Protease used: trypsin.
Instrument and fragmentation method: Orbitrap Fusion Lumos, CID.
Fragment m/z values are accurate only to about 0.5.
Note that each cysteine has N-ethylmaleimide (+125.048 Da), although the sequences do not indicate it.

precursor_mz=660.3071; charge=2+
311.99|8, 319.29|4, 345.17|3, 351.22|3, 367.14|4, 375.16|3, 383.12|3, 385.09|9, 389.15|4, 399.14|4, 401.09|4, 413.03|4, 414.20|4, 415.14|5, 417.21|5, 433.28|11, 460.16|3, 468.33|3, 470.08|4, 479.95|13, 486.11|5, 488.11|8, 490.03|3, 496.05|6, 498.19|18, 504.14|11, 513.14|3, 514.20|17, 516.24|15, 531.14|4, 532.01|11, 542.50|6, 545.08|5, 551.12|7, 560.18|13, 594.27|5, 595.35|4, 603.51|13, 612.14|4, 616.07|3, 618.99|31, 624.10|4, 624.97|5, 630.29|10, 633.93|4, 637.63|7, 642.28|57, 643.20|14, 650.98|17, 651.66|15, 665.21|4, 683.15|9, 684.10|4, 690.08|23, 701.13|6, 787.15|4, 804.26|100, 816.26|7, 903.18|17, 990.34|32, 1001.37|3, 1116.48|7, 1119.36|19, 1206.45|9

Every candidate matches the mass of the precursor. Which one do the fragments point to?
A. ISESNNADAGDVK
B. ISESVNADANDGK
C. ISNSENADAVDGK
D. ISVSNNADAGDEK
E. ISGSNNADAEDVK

Choice B (ISESVNADANDGK).

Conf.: 99%
Assignments: 311.99: b3-H2O, 389.15: a4, 399.14: b4-H2O, 415.14: y4-H2O, 417.21: b4, 433.28: y4, 486.11: y5-H2O, 488.11: a5, 498.19: b5-H2O, 504.14: y5, 516.24: b5, 560.18: y11^2, 612.14: b6-H2O, 618.99: y6, 630.29: b6, 650.98: precursor-H2O^2, 683.15: b7-H2O, 690.08: y7, 701.13: b7, 787.15: y8-NH3, 804.26: y8, 816.26: b8, 903.18: y9, 990.34: y10, 1001.37: b10, 1116.48: b11, 1119.36: y11, 1206.45: y12